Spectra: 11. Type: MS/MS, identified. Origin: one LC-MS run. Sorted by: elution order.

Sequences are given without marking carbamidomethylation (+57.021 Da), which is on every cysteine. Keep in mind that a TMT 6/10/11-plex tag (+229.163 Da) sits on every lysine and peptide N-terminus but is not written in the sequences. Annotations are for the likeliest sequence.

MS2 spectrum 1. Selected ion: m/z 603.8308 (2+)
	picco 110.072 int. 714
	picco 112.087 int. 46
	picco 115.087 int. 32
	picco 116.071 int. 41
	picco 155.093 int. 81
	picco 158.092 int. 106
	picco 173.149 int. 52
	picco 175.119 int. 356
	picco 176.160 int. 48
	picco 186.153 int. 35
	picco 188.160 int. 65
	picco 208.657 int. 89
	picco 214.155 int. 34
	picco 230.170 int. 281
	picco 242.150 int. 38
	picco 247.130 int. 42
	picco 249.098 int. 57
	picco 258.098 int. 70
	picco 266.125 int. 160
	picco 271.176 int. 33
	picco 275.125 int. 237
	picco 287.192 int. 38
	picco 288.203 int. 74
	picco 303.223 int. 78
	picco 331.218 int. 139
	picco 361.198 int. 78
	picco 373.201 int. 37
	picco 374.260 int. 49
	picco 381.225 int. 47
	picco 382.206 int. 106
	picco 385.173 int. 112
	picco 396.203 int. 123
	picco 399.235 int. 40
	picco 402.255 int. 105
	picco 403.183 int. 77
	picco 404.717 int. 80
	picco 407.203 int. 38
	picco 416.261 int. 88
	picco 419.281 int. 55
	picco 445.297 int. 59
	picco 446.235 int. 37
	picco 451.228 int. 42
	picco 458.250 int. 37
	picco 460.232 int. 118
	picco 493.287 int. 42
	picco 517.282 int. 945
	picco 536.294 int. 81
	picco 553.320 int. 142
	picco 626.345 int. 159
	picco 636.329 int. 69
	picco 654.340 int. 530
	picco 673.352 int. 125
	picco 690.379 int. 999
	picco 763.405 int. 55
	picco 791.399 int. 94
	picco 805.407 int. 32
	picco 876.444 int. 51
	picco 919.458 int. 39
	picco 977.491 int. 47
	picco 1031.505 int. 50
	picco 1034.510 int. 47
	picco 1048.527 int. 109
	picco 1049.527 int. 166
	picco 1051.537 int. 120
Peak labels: y1 = 175.119; y2 = 288.203; y3 = 416.261; y4 = 553.320; y5 = 690.379; y6 = 805.407; y7 = 876.444; b1 = 331.218; b2 = 402.255; b3 = 517.282; b4 = 654.340; b5 = 791.399; b5^2 = 396.203; b6 = 919.458; b6^2 = 460.232; y1-NH3 = 158.092; y2-NH3 = 271.176; y3-NH3 = 399.235; y4-NH3 = 536.294; y5-NH3 = 673.352; b4-H2O = 636.329; b6-H2O^2 = 451.228; a1 = 303.223; a2 = 374.260; a4 = 626.345; a5 = 763.405; int QL-CO = 214.155; int QL = 242.150; int HH-CO = 247.130; int HQ = 266.125; int HH = 275.125; int HHQ = 403.183; immonium H = 110.072; immonium R-NH3 = 112.087; tag ion = 230.170
Top hit: TADHHQLR (firm)
Chemical formula: C48[13C]4H84N17[15N]O15
Mass error: +0.2 ppm
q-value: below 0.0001
Taxon: Homo sapiens
Observed mass: 1205.647 Da

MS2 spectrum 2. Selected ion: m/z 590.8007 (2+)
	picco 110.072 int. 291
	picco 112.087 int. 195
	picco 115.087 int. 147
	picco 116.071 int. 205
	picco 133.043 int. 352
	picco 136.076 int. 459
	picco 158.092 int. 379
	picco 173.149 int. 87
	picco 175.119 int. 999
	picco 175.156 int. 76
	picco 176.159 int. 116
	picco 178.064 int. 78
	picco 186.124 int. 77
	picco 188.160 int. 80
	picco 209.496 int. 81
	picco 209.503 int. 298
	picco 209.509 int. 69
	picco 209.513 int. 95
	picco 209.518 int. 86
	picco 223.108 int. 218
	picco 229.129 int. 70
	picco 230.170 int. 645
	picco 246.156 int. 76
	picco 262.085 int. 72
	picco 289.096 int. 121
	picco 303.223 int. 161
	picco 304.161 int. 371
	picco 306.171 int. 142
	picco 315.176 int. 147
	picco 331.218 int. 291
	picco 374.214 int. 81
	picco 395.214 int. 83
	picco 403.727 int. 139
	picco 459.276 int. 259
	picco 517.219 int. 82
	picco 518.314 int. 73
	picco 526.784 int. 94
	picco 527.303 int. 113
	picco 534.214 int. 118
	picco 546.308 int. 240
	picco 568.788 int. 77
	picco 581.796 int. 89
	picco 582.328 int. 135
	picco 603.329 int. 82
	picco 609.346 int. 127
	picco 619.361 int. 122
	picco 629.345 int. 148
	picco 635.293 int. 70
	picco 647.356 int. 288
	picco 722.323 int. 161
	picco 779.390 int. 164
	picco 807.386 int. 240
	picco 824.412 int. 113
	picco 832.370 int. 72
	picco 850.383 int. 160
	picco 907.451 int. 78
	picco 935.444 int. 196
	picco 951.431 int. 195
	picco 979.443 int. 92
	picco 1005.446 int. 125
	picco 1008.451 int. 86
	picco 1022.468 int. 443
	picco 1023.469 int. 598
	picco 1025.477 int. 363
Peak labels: y1 = 175.119; y2 = 246.156; y3 = 374.214; y5 = 635.293; y6 = 722.323; y7 = 850.383; b1 = 331.218; b2 = 459.276; b3 = 546.308; b4 = 647.356; b5 = 807.386; b6 = 935.444; y1-NH3 = 158.092; y2-NH3 = 229.129; y4-NH3 = 517.219; y7-H2O = 832.370; b4-H2O = 629.345; a1 = 303.223; a3 = 518.314; a4 = 619.361; a5 = 779.390; a6 = 907.451; p-H2O^2 = 581.796; immonium R-NH3 = 112.087; immonium C(cam) = 133.043; tag ion = 230.170
Top hit: TQSTCQAR (firm)
Chemical formula: C43[13C]4H82N15[15N]O17S
Mass error: -0.1 ppm
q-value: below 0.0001
Taxon: Homo sapiens
Observed mass: 1179.587 Da

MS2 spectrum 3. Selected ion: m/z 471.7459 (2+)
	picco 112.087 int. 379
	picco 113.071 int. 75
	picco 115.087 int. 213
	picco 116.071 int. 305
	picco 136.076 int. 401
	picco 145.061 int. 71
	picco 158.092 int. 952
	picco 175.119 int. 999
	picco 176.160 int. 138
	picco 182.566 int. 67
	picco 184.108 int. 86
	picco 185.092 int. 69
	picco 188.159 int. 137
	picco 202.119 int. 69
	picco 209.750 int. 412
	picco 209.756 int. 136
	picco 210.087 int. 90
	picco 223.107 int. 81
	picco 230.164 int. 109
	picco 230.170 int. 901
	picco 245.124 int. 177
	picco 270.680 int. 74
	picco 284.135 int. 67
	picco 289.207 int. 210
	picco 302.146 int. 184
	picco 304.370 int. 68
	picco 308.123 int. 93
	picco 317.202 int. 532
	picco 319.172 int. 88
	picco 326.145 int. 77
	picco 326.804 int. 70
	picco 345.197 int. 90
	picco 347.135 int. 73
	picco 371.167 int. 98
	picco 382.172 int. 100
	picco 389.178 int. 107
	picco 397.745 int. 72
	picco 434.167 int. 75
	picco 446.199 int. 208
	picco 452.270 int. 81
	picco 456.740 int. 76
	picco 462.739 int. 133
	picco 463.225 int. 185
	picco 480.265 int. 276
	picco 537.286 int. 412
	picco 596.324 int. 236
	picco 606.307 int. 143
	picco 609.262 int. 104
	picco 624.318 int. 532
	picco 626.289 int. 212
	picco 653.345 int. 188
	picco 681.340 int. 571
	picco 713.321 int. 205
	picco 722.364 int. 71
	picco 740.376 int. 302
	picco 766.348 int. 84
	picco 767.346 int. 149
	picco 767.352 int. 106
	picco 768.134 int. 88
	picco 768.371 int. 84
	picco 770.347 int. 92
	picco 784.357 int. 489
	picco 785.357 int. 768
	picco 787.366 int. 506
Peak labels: y1 = 175.119; y3 = 319.172; y5 = 463.225; y6 = 626.289; b1 = 317.202; b2 = 480.265; b3 = 537.286; b4 = 624.318; b5 = 681.340; b6 = 768.371; y1-NH3 = 158.092; y2-NH3 = 245.124; y3-NH3 = 302.146; y4-NH3 = 389.178; y5-NH3 = 446.199; y6-NH3 = 609.262; b4-H2O = 606.307; a1 = 289.207; a2 = 452.270; a4 = 596.324; a5 = 653.345; a6 = 740.376; p-H2O^2 = 462.739; int GS = 145.061; int YGS = 308.123; immonium R-NH3 = 112.087; immonium Y = 136.076; tag ion = 230.170
Top hit: SYGSGSR (firm)
Chemical formula: C36[13C]4H64N11[15N]O14
Mass error: +0.3 ppm
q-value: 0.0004
Taxon: Homo sapiens
Observed mass: 941.477 Da

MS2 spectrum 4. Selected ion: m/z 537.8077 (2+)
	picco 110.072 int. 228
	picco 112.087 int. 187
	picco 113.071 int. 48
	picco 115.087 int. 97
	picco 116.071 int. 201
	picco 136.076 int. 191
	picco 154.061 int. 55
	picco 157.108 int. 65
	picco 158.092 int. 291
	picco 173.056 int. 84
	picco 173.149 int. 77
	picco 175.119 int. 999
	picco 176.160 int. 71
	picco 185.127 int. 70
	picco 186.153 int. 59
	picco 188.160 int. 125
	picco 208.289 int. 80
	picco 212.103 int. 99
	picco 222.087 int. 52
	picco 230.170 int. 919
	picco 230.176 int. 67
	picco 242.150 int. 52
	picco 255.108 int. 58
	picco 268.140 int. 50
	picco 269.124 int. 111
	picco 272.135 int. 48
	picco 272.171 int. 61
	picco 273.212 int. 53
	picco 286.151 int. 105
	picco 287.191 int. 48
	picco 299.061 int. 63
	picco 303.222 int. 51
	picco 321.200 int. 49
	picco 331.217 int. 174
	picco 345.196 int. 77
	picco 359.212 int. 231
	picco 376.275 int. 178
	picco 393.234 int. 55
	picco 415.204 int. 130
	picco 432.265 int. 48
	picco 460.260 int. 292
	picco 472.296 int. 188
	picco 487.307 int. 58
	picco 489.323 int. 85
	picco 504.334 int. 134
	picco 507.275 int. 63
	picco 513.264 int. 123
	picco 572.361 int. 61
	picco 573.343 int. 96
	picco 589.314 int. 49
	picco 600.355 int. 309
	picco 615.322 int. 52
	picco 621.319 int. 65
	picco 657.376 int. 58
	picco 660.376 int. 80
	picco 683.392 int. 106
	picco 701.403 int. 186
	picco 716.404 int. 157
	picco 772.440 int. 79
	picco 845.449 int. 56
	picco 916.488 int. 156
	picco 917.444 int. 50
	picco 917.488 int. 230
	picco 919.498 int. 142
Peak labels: y1 = 175.119; y6 = 716.404; b1 = 359.212; b2 = 472.296; b3 = 600.355; b4 = 701.403; b5 = 772.440; y1-H2O = 157.108; y1-NH3 = 158.092; y2-NH3 = 286.151; b4-H2O = 683.392; a1 = 331.217; a3 = 572.361; immonium R-NH3 = 112.087; tag ion = 230.170
Top hit: ELQTAQR (firm)
Chemical formula: C42[13C]4H80N13[15N]O15
Mass error: -2.2 ppm
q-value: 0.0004
Taxon: Homo sapiens
Observed mass: 1073.601 Da

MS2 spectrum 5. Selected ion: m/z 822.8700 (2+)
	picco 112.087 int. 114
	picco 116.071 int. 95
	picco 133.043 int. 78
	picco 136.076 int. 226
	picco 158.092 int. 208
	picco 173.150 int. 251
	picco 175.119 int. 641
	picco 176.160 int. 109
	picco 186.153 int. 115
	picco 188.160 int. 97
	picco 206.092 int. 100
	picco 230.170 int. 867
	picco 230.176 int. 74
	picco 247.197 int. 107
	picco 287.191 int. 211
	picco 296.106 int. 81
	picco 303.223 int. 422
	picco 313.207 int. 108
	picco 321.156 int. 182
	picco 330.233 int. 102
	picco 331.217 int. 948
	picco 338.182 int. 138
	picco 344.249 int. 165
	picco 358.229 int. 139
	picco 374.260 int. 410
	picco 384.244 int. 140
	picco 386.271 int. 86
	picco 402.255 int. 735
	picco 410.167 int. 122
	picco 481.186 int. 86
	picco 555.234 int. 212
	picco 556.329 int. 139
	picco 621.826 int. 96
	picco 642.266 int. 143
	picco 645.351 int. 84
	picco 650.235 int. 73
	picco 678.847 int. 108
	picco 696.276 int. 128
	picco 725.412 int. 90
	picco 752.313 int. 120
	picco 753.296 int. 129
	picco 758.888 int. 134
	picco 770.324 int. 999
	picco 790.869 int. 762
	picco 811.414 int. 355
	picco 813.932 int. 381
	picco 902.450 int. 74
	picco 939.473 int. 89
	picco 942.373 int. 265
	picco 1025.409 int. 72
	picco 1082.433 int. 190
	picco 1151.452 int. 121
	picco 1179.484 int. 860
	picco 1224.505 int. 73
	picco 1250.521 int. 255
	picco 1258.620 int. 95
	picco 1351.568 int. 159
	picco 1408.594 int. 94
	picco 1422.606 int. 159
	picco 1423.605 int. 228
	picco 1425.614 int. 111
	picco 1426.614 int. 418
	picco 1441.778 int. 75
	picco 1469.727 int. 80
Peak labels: y1 = 175.119; y2 = 338.182; y4 = 555.234; y5 = 642.266; y6 = 770.324; y8 = 942.373; b1 = 331.217; b2 = 402.255; b4 = 556.329; y1-NH3 = 158.092; y2-NH3 = 321.156; y3-NH3 = 481.186; y6-H2O = 752.313; y6-NH3 = 753.296; y9-CH4SO = 1025.409; y10-CH4SO = 1082.433; y11-CH4SO = 1179.484; y12-CH4SO = 1250.521; b2-H2O = 384.244; b7-CH4SO = 811.414; b8-CH4SO = 939.473; a1 = 303.223; a2 = 374.260; p-CH4SO^2 = 790.869; immonium R-NH3 = 112.087; immonium C(cam) = 133.043; immonium Y = 136.076; tag ion = 230.170
Top hit: TAPGM(+15.99)GDQSGCYR (firm)
Chemical formula: C63[13C]4H106N19[15N]O24S2
Mass error: +1.2 ppm
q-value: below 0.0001
Observed mass: 1643.725 Da

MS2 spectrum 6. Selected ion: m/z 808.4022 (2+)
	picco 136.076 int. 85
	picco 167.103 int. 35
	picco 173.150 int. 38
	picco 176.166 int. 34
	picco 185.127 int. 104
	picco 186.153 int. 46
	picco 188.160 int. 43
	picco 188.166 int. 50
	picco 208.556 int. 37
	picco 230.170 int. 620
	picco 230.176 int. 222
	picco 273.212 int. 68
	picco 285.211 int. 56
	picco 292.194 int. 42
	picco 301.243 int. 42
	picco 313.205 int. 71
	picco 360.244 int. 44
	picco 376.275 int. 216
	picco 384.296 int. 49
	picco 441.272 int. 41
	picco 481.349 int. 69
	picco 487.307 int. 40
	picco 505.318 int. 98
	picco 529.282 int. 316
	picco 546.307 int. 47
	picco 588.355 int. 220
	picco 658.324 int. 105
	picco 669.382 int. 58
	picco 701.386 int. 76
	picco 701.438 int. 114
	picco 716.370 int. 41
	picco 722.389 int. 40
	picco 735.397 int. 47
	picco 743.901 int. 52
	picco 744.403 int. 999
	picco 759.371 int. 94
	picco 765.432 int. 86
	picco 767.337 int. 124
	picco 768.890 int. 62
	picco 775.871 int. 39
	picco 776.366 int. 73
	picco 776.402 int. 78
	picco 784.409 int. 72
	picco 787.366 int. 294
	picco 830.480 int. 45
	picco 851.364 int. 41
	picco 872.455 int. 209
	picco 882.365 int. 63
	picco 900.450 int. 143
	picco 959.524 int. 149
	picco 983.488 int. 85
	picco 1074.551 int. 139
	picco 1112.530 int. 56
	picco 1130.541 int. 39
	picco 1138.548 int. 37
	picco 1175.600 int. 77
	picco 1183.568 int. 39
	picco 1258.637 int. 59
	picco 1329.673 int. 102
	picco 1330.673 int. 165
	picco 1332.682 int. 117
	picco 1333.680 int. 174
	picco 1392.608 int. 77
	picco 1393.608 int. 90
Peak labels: y1 = 376.275; y2 = 505.318; y4 = 765.432; y7 = 1138.548; b5 = 851.364; y2-H2O = 487.307; y3-CH4SO = 588.355; y4-CH4SO = 701.438; y5-CH4SO = 830.480; y6-CH4SO = 959.524; y7-CH4SO = 1074.551; y8-CH4SO = 1175.600; b3-CH4SO = 529.282; b4-CH4SO = 658.324; b5-CH4SO = 787.366; b6-CH4SO = 900.450; p-CH4SO^2 = 776.402; tag ion = 230.170
Top hit: M(+15.99)TDEEIM(+15.99)EK (good)
Chemical formula: C61[13C]8H116N12[15N]2O25S2
Mass error: +0.7 ppm
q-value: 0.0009
Taxon: Homo sapiens
Observed mass: 1614.790 Da

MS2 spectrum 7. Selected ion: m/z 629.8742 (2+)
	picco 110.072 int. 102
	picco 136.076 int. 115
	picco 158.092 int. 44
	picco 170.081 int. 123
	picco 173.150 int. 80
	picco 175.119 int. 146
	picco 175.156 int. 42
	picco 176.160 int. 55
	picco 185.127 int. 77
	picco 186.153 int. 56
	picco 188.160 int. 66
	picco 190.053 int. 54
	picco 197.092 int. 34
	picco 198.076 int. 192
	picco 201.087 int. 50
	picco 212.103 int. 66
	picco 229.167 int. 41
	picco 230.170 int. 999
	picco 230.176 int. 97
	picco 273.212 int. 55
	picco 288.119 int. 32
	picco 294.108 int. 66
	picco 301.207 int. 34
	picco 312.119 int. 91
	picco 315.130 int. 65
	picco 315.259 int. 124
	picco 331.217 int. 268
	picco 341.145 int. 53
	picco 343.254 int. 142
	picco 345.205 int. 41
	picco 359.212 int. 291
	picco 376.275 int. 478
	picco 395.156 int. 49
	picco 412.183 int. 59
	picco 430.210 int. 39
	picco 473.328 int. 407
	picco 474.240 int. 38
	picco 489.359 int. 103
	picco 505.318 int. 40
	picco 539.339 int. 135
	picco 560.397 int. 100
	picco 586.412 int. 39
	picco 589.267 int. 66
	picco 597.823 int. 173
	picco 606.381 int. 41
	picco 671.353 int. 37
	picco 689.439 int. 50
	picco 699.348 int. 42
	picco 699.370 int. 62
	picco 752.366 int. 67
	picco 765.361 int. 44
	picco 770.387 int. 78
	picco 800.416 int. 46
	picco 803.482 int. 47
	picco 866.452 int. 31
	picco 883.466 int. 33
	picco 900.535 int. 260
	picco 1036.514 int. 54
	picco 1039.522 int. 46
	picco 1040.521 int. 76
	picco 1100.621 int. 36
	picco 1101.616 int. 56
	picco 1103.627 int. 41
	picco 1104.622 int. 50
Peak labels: y1 = 376.275; y2 = 489.359; y3 = 560.397; y4 = 689.439; y5 = 803.482; y6 = 900.535; b1 = 359.212; b4 = 699.348; b5 = 770.387; b6 = 883.466; b6-NH3 = 866.452; a1 = 331.217; a4 = 671.353; int NEA = 315.130; int PNE = 341.145; int PNEA = 412.183; tag ion = 230.170
Top hit: EPNEALK (firm)
Chemical formula: C50[13C]8H97N11[15N]2O17
Mass error: +0.3 ppm
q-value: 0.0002
Taxon: Homo sapiens
Observed mass: 1257.734 Da

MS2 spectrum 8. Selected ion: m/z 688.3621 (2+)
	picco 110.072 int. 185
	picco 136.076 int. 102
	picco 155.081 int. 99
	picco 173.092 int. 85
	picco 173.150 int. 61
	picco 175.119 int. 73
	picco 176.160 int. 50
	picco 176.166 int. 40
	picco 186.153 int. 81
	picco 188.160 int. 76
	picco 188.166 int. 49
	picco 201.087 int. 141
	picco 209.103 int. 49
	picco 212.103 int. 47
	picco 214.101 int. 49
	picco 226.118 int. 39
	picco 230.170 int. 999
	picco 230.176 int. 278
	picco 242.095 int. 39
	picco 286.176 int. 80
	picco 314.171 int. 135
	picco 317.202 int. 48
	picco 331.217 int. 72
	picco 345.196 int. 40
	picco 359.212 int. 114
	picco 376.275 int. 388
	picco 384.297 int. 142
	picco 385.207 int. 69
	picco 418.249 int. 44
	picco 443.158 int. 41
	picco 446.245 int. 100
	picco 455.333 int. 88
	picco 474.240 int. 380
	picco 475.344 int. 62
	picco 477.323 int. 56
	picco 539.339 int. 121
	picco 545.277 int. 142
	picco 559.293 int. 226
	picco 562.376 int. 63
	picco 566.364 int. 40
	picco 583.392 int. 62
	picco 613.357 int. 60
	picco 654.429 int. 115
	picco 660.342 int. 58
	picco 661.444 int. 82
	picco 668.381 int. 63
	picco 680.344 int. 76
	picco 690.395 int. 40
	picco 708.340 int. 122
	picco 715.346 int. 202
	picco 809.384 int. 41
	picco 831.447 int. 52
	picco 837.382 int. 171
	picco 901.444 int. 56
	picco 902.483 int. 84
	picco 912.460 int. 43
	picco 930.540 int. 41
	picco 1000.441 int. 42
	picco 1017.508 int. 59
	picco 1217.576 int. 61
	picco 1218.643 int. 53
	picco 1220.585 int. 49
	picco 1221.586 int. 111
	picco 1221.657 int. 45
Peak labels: y1 = 376.275; y2 = 539.339; y3 = 668.381; y4 = 831.447; y5 = 902.483; y6 = 1017.508; b1 = 359.212; b2 = 474.240; b3 = 545.277; b4 = 708.340; b5 = 837.382; b6 = 1000.441; a1 = 331.217; a2 = 446.245; a4 = 680.344; a5 = 809.384; immonium Y = 136.076; tag ion = 230.170
Top hit: EDAYEYK (firm)
Chemical formula: C57[13C]8H96N10[15N]2O20
Mass error: +1.7 ppm
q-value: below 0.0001
Taxon: Homo sapiens
Observed mass: 1374.710 Da

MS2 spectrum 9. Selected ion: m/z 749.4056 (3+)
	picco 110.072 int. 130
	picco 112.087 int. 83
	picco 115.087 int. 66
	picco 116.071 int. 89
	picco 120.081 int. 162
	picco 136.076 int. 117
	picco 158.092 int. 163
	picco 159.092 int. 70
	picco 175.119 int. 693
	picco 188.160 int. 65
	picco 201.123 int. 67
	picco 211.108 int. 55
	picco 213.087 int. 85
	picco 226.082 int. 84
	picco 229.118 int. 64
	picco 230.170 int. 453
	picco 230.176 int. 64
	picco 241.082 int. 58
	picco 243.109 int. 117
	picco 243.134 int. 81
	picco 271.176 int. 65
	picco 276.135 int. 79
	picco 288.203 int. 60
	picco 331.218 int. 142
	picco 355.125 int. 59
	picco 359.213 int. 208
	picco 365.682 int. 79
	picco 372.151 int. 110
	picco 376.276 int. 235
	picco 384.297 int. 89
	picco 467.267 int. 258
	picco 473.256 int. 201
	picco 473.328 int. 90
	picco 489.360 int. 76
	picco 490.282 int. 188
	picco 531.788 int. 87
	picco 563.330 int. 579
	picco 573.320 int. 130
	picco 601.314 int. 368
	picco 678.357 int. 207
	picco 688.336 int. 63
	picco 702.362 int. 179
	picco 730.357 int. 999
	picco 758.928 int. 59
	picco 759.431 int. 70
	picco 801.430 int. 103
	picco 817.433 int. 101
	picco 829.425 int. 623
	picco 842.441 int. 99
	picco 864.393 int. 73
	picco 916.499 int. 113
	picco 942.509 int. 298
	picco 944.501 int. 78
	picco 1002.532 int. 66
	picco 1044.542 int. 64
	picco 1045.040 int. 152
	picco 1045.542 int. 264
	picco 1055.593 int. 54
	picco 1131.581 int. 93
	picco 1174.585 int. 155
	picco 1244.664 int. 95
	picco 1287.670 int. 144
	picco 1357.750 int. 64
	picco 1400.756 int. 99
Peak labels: y1 = 175.119; y2 = 288.203; y4 = 563.330; y5 = 678.357; y7^2 = 467.267; y8^2 = 531.788; y12^2 = 758.928; y15^2 = 944.501; b1 = 359.213; b2 = 473.256; b3 = 601.314; b4 = 730.357; b5 = 829.425; b6 = 942.509; b7 = 1055.593; b12^2 = 842.441; y1-NH3 = 158.092; y2-NH3 = 271.176; y6-NH3 = 817.433; y7-NH3 = 916.499; y8-NH3 = 1045.542; y9-NH3 = 1174.585; y10-NH3 = 1287.670; y11-NH3 = 1400.756; a1 = 331.218; a3 = 573.320; a4 = 702.362; a5 = 801.430; int EV-CO = 201.123; int EV-H2O = 211.108; int EV = 229.118; int NQ = 243.109; int LE = 243.134; int FQ = 276.135; int NQE = 372.151; immonium R-NH3 = 112.087; immonium F = 120.081; tag ion = 230.170; y12^2+i = 759.431
Top hit: ENQEVILEEVRDFQLR (firm)
Chemical formula: C95[13C]4H161N26[15N]O32
Mass error: +2.0 ppm
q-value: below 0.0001
Taxon: Homo sapiens
Observed mass: 2245.195 Da

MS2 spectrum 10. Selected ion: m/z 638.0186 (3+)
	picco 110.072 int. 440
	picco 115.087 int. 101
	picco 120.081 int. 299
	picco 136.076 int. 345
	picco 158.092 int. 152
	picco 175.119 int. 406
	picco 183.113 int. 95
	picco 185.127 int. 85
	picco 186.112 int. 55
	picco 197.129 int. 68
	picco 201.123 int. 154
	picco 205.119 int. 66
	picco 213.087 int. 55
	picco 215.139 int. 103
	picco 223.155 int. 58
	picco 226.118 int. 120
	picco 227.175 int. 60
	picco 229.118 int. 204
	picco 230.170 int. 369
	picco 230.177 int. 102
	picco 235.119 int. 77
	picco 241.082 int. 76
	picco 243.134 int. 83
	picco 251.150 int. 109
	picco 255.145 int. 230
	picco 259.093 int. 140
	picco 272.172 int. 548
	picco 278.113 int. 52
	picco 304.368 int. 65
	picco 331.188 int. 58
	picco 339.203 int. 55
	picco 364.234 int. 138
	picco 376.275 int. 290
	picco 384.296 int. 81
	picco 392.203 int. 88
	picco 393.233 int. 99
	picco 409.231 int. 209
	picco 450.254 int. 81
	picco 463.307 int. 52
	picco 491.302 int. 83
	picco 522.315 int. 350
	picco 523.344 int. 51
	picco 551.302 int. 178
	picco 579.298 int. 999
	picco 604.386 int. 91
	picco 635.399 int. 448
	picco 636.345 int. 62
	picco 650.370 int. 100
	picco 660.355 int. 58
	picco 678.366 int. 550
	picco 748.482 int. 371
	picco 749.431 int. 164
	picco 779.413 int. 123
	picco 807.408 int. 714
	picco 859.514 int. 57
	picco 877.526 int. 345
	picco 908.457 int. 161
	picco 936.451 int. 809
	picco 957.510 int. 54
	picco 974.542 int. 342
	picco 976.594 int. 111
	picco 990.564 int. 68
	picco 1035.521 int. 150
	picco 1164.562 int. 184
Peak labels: y1 = 175.119; y2 = 272.172; y3 = 409.231; y3^2 = 205.119; y4 = 522.315; y5 = 635.399; y6 = 748.482; y7 = 877.526; y8 = 976.594; b1 = 393.233; b2 = 450.254; b3 = 579.298; b4 = 678.366; b5 = 807.408; b6 = 936.451; b7 = 1035.521; b8 = 1164.562; y1-NH3 = 158.092; y2-NH3 = 255.145; y3-NH3 = 392.203; y7-H2O = 859.514; b4-H2O = 660.355; a3 = 551.302; a4 = 650.370; a5 = 779.413; a6 = 908.457; int EV-CO = 201.123; int EI-CO = 215.139; int LH-CO = 223.155; int IL = 227.175; int EV = 229.118; int HP = 235.119; int EE-H2O = 241.082; int EI = 243.134; int LH = 251.150; int EE = 259.093; int LLH = 364.234; immonium H = 110.072; immonium Y = 136.076; tag ion = 230.170
Top hit: YGEVEEVEILLHPR (firm)
Chemical formula: C84[13C]4H139N20[15N]O26
Mass error: +1.8 ppm
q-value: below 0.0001
Taxon: Homo sapiens
Observed mass: 1911.034 Da

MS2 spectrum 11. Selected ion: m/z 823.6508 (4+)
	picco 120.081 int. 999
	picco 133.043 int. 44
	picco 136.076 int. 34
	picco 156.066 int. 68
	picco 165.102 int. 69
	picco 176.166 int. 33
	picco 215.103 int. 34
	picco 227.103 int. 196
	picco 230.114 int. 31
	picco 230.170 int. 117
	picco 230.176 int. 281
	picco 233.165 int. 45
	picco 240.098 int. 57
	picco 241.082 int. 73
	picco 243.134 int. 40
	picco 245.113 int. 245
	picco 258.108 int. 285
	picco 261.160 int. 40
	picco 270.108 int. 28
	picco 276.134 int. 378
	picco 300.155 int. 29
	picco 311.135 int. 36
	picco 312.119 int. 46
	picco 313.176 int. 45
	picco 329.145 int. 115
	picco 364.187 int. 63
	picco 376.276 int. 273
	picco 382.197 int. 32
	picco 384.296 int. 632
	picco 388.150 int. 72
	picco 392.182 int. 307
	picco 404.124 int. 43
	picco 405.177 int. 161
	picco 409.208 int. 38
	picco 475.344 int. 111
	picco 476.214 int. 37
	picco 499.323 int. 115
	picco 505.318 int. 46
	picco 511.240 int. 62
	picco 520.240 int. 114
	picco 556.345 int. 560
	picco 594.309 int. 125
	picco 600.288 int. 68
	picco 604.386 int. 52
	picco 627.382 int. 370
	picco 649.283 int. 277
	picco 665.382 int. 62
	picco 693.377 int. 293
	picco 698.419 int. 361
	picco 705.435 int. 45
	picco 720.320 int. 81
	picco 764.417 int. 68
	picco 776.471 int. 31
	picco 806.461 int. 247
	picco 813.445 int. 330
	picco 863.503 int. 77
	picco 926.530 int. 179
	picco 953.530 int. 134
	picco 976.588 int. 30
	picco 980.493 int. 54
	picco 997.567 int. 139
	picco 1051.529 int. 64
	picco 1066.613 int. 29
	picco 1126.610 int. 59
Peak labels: y1 = 376.276; y2 = 475.344; y3 = 604.386; y4 = 764.417; y6 = 980.493; y7 = 1051.529; b3 = 594.309; b4 = 693.377; b5 = 806.461; b6 = 953.530; b7 = 1066.613; a4 = 665.382; int DCQ = 404.124; immonium F = 120.081; immonium C(cam) = 133.043; immonium Y = 136.076; tag ion = 230.170
Top hit: YSNVIFLEVDVDDCQDVASECEVK (good)
Chemical formula: C136[13C]8H225N31[15N]2O50S2
Mass error: +0.4 ppm
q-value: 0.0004
Taxon: Homo sapiens
Observed mass: 3290.574 Da

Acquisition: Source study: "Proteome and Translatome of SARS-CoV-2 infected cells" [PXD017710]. The sample was prepared from Homo sapiens. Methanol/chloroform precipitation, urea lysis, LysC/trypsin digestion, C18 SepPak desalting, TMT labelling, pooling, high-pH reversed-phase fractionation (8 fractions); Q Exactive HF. The peptides result from digestion with trypsin. Fragmentation by HCD; spectra measured on Q Exactive HF.